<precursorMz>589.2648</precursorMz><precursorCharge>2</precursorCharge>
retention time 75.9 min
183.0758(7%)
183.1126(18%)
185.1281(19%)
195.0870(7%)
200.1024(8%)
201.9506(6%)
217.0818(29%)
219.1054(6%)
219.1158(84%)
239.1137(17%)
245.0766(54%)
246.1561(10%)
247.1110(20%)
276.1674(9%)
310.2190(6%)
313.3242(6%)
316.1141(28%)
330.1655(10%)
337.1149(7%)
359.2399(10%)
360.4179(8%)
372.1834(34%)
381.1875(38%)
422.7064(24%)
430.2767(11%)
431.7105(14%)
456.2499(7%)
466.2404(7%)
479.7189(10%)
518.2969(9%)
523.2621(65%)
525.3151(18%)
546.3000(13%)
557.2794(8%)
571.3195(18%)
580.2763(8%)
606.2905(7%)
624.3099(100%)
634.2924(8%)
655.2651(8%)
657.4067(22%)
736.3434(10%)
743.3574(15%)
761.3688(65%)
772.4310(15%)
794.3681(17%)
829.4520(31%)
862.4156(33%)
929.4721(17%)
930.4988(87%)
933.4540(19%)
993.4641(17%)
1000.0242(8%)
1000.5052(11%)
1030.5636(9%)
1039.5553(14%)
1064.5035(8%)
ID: DEATHTGSFGR (very high, 99%)
PTMs: none
Elemental formula: C48H72N16O19
Calculated mass: 1176.5160 Da
Intensity explained: 47%
Cleavages seen: 6 of 10
Source protein: DNA-directed RNA polymerase subunit alpha (rpoA, Q8KAJ8)
Protein positions: 14-24
Residues whose order the peaks leave open: D1-E2, S8-R11
Peak assignments:
466.2404: y(4)
523.2621: y(5)
624.3099: y(6)
761.3688: y(7)
381.1875: y(7)^2+
862.4156: y(8)
431.7105: y(8)^2+
933.4540: y(9)
245.0766: b(2)
316.1141: b(3)
655.2651: b(6)
743.3574: y(7)-18
372.1834: y(7)-18^2+
422.7064: y(8)-18^2+
217.0818: a(2)
239.1137: int TH

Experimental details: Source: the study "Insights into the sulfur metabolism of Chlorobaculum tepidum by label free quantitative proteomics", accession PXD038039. Organism: Chlorobaculum tepidum TLS. Sample details: material: whole cell lysate; time: 40 hours post incubation. The proteins underwent trypsin digestion. Peptide fragmentation: HCD.